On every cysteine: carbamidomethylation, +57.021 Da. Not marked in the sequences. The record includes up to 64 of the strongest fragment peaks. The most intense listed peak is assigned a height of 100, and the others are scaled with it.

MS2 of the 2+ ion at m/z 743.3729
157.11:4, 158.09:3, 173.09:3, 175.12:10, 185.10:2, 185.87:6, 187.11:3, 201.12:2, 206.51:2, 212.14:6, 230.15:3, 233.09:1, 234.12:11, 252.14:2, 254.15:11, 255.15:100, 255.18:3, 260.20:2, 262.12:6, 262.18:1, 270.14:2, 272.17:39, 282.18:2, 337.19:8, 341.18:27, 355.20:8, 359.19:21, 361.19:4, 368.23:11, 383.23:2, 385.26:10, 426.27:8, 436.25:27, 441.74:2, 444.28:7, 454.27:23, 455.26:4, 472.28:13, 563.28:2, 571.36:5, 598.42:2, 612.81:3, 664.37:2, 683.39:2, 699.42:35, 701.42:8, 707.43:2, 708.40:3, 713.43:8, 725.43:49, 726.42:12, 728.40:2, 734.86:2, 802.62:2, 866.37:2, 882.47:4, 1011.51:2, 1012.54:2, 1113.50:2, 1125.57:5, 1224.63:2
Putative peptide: NFVNEHDEQLIK 90%
PTMs: none
Molecular formula: C65H100N18O22
Precursor mass error: +3.6 ppm
Matched intensity: 8%
Precursor neutral mass: 1484.731 Da
Order taken from the database: N1-F2, H6-L10, I11-K12
Assignments:
a(2) 234.12
y(2) 260.20
b(2) 262.12
b(3) 361.19
y(7)^2 441.74
y(9)^2 563.28
y(10)^2 612.81
p-NH3^2 734.86
y(7) 882.47
y(8) 1011.51
y(9) 1125.57
y(10) 1224.63

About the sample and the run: The sample: organism: Plasmodium falciparum; strain: NF54; extract: streptavidin pull-down of biotinylated proteins; method: nanoLC-MS/MS Orbitrap Exploris 480 DDA positive mode. Enzymatic digestion was performed using trypsin. MS2 fragmentation method: HCD.